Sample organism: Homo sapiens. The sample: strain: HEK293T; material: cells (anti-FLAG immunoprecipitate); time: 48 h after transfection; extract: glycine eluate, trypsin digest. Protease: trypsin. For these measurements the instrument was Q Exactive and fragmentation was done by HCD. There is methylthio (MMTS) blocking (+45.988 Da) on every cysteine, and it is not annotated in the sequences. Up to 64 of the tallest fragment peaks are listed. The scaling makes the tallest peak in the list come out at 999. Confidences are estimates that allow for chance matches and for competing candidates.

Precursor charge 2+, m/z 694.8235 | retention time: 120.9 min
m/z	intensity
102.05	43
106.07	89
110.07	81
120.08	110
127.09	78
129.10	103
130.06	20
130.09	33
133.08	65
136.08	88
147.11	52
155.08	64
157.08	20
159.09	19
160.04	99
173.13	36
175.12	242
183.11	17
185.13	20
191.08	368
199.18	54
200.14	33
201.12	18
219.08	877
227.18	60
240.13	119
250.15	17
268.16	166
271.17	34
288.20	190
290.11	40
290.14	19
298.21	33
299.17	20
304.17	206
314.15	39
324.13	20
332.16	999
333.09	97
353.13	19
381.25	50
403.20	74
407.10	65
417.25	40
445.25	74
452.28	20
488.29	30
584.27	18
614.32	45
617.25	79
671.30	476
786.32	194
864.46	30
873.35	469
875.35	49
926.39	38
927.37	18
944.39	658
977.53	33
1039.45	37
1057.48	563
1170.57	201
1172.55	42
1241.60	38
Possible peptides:
  M[Oxidation]ALLASN[Deamidated]SCFIR: secure, 99%
Chemical formula: C58H97N15O18S3; Calculated monoisotopic mass: 1387.6298 Da; Precursor mass error: +1.9 ppm; Share of listed intensity explained: 79%; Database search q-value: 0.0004; Order taken from the database: C9-F10
Explained peaks: 120.08: F immonium, 155.08: b2-CH4SO, 175.12: y1, 185.13: internal-AL, 191.08: a2, 199.18: internal-LL-CO, 219.08: b2, 227.18: internal-LL, 268.16: b3-CH4SO, 271.17: y2-NH3, 288.20: y2, 298.21: internal-ALL, 304.17: a3, 314.15: b3-H2O, 332.16: b3, 381.25: b4-CH4SO, 417.25: a4, 445.25: b4, 452.28: b5-CH4SO, 584.27: y4, 671.30: y5, 786.32: y6, 873.35: y7, 926.39: y8-H2O, 927.37: y8-NH3, 944.39: y8, 1057.48: y9, 1170.57: y10, 1241.60: y11